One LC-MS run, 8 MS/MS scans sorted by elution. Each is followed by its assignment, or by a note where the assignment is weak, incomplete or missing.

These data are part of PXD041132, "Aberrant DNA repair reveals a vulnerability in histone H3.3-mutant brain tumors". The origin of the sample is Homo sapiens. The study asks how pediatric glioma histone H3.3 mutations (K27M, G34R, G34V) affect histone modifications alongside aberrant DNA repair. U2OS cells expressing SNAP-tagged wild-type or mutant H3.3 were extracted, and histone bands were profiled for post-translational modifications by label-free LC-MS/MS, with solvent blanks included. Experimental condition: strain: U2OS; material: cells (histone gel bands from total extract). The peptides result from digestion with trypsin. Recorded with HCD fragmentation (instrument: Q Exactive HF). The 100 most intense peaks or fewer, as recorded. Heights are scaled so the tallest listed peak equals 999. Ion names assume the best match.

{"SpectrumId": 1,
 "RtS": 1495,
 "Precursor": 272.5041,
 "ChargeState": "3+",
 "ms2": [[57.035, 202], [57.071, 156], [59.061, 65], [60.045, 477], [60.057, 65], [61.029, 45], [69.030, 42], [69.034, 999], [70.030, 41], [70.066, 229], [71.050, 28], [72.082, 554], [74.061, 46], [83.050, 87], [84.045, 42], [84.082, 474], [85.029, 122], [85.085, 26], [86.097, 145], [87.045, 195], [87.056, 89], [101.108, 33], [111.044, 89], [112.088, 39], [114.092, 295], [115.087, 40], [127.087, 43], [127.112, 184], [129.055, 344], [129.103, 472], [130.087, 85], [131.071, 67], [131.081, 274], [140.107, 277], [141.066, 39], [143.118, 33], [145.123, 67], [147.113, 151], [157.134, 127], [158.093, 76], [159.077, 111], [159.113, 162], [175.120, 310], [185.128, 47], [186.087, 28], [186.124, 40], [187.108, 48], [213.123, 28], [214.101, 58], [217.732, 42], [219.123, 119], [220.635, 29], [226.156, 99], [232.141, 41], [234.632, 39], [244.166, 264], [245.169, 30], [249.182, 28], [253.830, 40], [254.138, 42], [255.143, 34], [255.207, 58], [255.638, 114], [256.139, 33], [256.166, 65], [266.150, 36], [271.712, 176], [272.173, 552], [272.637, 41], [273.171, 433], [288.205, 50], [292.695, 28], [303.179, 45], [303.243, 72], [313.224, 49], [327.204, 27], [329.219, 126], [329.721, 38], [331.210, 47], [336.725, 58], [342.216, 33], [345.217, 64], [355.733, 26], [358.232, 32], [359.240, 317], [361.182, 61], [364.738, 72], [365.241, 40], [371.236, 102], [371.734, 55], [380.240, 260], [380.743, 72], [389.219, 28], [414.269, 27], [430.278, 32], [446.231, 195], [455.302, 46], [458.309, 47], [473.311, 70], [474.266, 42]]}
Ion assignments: 147.11: y1+, 74.06: y1++, 244.17: y2+, 345.22: y3+, 473.31: y4+, 329.22: y5++, 364.74: y6++, 159.08: b2+, 129.10: y1-H2O+, 130.09: y1-NH3+, 226.16: y2-H2O+, 327.20: y3-H2O+, 455.30: y4-H2O+, 355.73: y6-H2O++, 141.07: b2-H2O+, 60.05: a1+, 131.08: a2+, 70.07: imm(P), 84.08: imm(K-NH3), 101.11: imm(K), 85.09: imm(K-NH3) isotope, 245.17: y2+ isotope, 329.72: y5++ isotope, 365.24: y6++ isotope
Candidate: SAK[Propionyl]KTPK (prob. 75%)

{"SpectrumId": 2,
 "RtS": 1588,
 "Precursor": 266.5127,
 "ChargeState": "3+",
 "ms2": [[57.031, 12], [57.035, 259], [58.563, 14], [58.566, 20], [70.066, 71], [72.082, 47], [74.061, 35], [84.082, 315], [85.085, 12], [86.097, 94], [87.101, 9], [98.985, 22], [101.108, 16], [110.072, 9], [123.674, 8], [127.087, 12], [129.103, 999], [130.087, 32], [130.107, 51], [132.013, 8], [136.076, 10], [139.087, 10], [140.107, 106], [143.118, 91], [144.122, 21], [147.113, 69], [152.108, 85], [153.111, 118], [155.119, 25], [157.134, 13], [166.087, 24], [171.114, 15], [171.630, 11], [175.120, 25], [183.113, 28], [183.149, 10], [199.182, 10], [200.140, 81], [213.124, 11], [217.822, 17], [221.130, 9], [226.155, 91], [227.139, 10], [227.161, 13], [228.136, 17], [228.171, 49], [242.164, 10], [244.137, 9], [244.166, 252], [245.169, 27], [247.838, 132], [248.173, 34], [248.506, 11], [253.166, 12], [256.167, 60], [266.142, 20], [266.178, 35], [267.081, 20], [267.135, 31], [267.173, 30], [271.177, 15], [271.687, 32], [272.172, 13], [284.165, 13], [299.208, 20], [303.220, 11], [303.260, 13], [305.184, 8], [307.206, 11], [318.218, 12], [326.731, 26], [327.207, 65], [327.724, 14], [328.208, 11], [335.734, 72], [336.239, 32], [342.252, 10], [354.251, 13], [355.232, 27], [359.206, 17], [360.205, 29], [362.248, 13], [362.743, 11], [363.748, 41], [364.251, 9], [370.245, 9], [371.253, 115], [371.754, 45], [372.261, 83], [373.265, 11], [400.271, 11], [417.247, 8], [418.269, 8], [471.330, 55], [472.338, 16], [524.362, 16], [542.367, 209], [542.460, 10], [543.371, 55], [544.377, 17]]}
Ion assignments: 147.11: y1+, 74.06: y1++, 244.17: y2+, 471.33: y4+, 542.37: y5+, 271.69: y5++, 363.75: y6++, 256.17: b2+, 327.21: b3+, 129.10: y1-H2O+, 130.09: y1-NH3+, 226.16: y2-H2O+, 227.14: y2-NH3+, 354.25: y3-H2O+, 355.23: y3-NH3+, 228.17: a2+, 299.21: a3+, 70.07: imm(P), 72.08: imm(V), 84.08: imm(K-NH3), 101.11: imm(K), 85.09: imm(K-NH3) isotope, 130.11: y1-H2O+ isotope, 227.16: y2-H2O+ isotope, 245.17: y2+ isotope, 328.21: b3+ isotope, 364.25: y6++ isotope, 472.34: y4+ isotope, 543.37: y5+ isotope, 544.38: y5+ 2nd isotope
Candidate: AK[Propionyl]AVKPK (prob. 90%)

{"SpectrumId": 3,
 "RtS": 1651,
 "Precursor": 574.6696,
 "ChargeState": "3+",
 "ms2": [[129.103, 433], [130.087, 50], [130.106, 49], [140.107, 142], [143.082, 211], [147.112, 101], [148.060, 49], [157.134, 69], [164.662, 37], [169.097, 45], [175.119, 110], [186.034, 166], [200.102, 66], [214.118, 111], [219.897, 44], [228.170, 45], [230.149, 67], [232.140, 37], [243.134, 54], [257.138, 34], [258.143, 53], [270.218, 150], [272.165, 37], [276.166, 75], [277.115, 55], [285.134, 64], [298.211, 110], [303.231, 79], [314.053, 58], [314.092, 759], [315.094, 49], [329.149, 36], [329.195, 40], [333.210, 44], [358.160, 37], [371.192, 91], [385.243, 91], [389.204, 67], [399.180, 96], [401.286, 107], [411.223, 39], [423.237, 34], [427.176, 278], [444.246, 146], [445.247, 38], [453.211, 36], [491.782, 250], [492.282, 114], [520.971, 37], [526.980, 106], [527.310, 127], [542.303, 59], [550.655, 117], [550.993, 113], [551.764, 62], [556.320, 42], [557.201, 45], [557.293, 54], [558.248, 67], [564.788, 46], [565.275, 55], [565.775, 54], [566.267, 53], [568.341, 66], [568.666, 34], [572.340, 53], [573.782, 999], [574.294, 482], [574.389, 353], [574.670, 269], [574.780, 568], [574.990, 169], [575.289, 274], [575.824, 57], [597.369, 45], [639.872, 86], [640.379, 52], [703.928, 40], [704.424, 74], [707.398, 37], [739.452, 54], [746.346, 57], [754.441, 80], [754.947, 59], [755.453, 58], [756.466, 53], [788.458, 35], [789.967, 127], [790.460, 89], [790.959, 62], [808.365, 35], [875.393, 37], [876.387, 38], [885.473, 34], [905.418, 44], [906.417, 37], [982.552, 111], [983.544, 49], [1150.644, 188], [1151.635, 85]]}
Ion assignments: 147.11: y1+, 444.25: y4+, 572.34: y5+, 756.47: y6+, 982.55: y8+, 491.78: y8++, 527.31: y9++, 1150.64: y10+, 639.87: y11++, 703.93: y12++, 754.44: y13++, 789.97: y14++, 526.98: y14+++, 550.66: y15+++, 143.08: b2+, 214.12: b3+, 739.45: b8+, 129.10: y1-H2O+, 130.09: y1-NH3+, 258.14: y2-H2O+, 568.34: precursor-H2O+++, 568.67: precursor-NH3+++, 411.22: int. PEK[Propionyl], 130.11: y1-H2O+ isotope, 445.25: y4+ isotope, 492.28: y8++ isotope, 550.99: y15+++ isotope, 640.38: y11++ isotope, 704.42: y12++ isotope, 754.95: y13++ isotope, 755.45: y13++ 2nd isotope
Candidate: AAATKKPAPEK[Propionyl]KPAEK with an M+1 precursor (prob. 90%)

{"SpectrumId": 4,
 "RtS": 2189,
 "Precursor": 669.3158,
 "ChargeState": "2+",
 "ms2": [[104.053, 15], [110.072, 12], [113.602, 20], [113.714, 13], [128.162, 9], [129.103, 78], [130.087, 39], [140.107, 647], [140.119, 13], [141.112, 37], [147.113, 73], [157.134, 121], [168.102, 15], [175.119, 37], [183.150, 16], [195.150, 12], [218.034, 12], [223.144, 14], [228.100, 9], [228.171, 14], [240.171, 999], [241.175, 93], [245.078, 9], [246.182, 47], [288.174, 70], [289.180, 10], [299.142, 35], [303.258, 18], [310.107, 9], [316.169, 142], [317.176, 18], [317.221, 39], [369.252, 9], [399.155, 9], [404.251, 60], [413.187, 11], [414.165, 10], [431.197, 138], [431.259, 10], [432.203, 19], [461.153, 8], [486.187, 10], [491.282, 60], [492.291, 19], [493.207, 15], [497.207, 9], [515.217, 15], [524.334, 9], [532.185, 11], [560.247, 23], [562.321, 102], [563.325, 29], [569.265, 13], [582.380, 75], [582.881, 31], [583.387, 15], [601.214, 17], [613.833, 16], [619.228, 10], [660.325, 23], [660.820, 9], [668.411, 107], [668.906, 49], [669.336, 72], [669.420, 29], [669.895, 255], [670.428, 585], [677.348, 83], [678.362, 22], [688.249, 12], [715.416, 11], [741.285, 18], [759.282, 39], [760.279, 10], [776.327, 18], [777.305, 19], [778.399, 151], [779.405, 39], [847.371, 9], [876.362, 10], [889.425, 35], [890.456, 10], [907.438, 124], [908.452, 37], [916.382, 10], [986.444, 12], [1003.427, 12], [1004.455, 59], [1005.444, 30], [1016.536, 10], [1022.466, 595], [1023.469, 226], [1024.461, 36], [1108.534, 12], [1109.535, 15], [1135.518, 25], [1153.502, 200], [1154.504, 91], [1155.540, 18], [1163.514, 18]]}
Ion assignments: 147.11: y1+, 246.18: y2+, 317.22: y3+, 404.25: y4+, 491.28: y5+, 562.32: y6+, 677.35: y7+, 778.40: y8+, 907.44: y9+, 1022.47: y10+, 1153.50: y11+, 316.17: b2+, 431.20: b3+, 129.10: y1-H2O+, 130.09: y1-NH3+, 228.17: y2-H2O+, 660.33: y7-NH3+, 889.43: y9-H2O+, 1004.46: y10-H2O+, 1005.44: y10-NH3+, 299.14: b2-NH3+, 413.19: b3-H2O+, 759.28: b6-NH3+, 916.38: b8-H2O+, 157.13: a1+, 288.17: a2+, 245.08: int. DE, 461.15: int. DETD, 104.05: imm(M), 289.18: a2+ isotope, 317.18: b2+ isotope, 432.20: b3+ isotope, 563.33: y6+ isotope, 760.28: b6-NH3+ isotope, 779.41: y8+ isotope, 1023.47: y10+ isotope, 1154.50: y11+ isotope
Candidate: K[Propionyl]MDETDASSAVK (prob. 90%)

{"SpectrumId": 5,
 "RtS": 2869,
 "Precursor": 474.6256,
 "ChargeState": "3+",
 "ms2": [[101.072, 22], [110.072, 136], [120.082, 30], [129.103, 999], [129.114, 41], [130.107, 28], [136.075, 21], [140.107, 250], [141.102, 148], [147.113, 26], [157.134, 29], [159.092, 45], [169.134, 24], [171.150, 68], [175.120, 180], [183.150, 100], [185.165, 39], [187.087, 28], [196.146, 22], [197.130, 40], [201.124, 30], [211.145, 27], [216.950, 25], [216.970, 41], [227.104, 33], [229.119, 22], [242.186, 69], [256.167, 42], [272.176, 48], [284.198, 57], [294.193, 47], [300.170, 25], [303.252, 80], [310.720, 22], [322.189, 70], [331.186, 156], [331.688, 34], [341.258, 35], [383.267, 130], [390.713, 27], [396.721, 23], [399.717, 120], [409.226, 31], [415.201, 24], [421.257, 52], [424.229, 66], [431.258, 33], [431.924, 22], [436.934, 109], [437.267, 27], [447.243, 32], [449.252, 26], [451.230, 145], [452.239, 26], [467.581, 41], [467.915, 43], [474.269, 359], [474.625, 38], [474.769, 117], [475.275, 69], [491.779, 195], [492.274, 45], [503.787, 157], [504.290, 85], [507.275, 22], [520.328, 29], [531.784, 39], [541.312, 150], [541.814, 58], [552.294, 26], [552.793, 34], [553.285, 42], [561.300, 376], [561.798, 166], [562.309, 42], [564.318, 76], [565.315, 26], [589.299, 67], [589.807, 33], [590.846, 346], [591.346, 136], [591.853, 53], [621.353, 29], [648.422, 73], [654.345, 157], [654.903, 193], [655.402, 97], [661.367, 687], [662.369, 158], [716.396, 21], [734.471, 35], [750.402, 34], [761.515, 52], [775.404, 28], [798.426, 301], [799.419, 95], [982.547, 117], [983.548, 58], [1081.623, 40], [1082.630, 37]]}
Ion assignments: 175.12: y1+, 451.23: y3+, 564.32: y4+, 661.37: y5+, 331.19: y5++, 798.43: y6+, 399.72: y6++, 982.55: y7+, 491.78: y7++, 1081.62: y8+, 541.31: y8++, 590.85: y9++, 654.90: y10++, 436.93: y10+++, 242.19: b2+, 341.26: b3+, 761.52: b6+, 390.71: y6-H2O++, 474.63: precursor+++, 383.27: int. VVK[Propionyl], 421.26: int. VK[Propionyl]H, 520.33: int. VVK[Propionyl]H, 110.07: imm(H), 120.08: imm(F), 129.11: imm(R), 331.69: y5++ isotope, 437.27: y10+++ isotope, 541.81: y8++ isotope, 591.35: y9++ isotope, 655.40: y10++ isotope, 662.37: y5+ isotope, 983.55: y7+ isotope, 1082.63: y8+ isotope
Candidate: IKVVK[Propionyl]HPIFER (prob. 90%)

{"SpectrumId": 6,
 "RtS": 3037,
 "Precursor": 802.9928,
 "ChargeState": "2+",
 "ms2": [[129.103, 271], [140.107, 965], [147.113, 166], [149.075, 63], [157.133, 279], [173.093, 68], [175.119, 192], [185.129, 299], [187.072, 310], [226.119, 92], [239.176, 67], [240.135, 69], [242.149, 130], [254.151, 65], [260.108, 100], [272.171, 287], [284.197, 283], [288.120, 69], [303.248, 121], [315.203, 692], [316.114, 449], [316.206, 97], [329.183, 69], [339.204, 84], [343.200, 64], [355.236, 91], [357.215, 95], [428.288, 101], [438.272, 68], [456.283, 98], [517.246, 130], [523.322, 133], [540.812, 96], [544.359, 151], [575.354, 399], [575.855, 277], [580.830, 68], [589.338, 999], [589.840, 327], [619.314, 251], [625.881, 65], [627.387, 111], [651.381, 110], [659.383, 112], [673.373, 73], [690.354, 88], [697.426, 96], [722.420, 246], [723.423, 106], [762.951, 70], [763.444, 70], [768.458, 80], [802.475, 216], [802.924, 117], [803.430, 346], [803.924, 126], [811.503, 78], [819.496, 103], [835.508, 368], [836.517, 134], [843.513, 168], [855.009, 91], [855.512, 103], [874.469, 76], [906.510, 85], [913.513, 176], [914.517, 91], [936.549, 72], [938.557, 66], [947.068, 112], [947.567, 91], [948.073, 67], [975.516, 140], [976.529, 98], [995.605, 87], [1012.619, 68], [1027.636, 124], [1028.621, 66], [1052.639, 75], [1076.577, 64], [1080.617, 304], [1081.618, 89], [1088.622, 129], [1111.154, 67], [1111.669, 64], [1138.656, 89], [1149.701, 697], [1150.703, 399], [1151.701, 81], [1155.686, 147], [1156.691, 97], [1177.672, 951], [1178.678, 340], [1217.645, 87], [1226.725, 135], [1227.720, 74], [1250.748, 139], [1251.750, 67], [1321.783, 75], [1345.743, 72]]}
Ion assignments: 147.11: y1+, 315.20: y3+, 428.29: y4+, 627.39: y7+, 811.50: y8+, 1052.64: y10+, 1149.70: y11+, 575.35: y11++, 1250.75: y12+, 625.88: y12++, 1321.78: y13+, 185.13: b2+, 284.20: b3+, 355.24: b4+, 456.28: b5+, 129.10: y1-H2O+, 438.27: b5-H2O+, 580.83: b12-NH3++, 157.13: a2+, 339.20: int. PGK[Propionyl], 523.32: int. PGK[Propionyl]K[Propionyl], 651.38: int. PGK[Propionyl]K[Propionyl]GA, 316.21: y3+ isotope, 575.86: y11++ isotope, 1150.70: y11+ isotope, 1151.70: y11+ 2nd isotope, 1251.75: y12+ isotope
Candidate: ALVATPGK[Propionyl]K[Propionyl]GAAIPAK (prob. 90%)

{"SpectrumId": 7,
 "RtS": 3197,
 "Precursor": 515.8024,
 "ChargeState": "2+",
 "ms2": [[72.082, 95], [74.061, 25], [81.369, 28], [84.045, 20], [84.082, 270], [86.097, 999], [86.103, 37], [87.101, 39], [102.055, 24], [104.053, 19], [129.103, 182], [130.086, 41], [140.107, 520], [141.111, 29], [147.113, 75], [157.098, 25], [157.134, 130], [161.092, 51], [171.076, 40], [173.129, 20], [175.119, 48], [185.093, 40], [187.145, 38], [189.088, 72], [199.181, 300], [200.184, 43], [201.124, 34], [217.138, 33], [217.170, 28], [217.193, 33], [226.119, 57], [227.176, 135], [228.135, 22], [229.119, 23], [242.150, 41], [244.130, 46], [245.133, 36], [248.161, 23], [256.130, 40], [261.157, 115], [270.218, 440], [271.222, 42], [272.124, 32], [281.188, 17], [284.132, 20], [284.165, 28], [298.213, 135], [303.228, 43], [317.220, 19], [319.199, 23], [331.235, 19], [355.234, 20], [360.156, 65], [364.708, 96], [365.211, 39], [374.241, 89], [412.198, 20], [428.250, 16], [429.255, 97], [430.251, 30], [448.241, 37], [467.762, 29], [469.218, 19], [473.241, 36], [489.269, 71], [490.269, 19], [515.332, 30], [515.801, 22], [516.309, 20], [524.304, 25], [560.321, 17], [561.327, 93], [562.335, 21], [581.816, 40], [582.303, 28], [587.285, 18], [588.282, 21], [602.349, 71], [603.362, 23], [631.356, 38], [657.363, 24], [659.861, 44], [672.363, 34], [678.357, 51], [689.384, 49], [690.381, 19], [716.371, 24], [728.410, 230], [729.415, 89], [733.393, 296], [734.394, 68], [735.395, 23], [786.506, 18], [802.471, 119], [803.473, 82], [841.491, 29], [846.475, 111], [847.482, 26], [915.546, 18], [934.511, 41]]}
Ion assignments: 147.11: y1+, 261.16: y2+, 374.24: y3+, 489.27: y4+, 602.35: y5+, 733.39: y6+, 846.48: y7+, 298.21: b2+, 429.26: b3+, 657.36: b5+, 129.10: y1-H2O+, 130.09: y1-NH3+, 244.13: y2-NH3+, 716.37: y6-NH3+, 281.19: b2-NH3+, 157.13: a1+, 270.22: a2+, 515.80: precursor++, 201.12: int. LD-CO, 217.14: int. LM-CO, 228.14: int. LN, 229.12: int. LD, 245.13: int. LM, 473.24: int. LMLD, 84.08: imm(K-NH3), 86.10: imm(L/I), 104.05: imm(M), 87.10: imm(L/I) isotope, 271.22: a2+ isotope, 490.27: y4+ isotope, 734.39: y6+ isotope, 735.40: y6+ 2nd isotope, 847.48: y7+ isotope
Candidate: K[Propionyl]LMLDLNK (prob. 90%)

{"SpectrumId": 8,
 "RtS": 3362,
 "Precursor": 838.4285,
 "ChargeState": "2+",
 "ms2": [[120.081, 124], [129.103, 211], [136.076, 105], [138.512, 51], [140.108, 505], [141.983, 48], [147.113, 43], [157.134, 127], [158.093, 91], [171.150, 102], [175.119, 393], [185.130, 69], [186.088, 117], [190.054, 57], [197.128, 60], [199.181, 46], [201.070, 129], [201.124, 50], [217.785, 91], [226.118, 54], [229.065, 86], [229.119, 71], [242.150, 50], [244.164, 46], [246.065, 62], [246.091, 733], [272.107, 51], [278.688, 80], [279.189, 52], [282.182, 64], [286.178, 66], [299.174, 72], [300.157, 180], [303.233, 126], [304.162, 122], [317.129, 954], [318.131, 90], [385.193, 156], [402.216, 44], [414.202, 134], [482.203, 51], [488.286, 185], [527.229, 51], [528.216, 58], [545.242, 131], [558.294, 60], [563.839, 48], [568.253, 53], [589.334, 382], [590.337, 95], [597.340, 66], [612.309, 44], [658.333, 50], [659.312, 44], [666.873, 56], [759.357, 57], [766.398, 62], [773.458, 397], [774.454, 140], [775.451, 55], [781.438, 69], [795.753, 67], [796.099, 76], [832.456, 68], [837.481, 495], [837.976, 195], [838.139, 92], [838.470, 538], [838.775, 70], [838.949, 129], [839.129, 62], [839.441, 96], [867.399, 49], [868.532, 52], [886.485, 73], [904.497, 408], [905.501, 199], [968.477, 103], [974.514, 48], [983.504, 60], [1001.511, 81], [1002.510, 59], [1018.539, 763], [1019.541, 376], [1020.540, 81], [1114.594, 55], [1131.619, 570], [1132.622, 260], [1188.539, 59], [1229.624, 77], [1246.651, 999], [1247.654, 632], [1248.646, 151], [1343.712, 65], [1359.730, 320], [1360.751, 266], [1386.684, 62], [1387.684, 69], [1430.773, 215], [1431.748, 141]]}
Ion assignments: 175.12: y1+, 304.16: y2+, 488.29: y3+, 589.33: y4+, 773.46: y5+, 904.50: y6+, 1018.54: y7+, 1131.62: y8+, 1246.65: y9+, 1359.73: y10+, 1430.77: y11+, 246.09: b2+, 317.13: b3+, 545.24: b5+, 658.33: b6+, 158.09: y1-NH3+, 886.49: y6-H2O+, 1001.51: y7-NH3+, 1114.59: y8-NH3+, 1229.62: y9-NH3+, 229.07: b2-NH3+, 527.23: b5-H2O+, 528.22: b5-NH3+, 157.13: int. AL-CO, 185.13: int. AL, 186.09: int. NA, 201.12: int. LD-CO, 229.12: int. LD, 286.18: int. K[Propionyl]T, 299.17: int. NAL, 300.16: int. ALD, 414.20: int. NALD, 318.13: b3+ isotope, 590.34: y4+ isotope, 905.50: y6+ isotope, 1002.51: y7-NH3+ isotope, 1019.54: y7+ isotope, 1020.54: y7+ 2nd isotope, 1132.62: y8+ isotope, 1247.65: y9+ isotope
Candidate: MNALDLNMK[Propionyl]TK[Propionyl]ER (prob. 90%)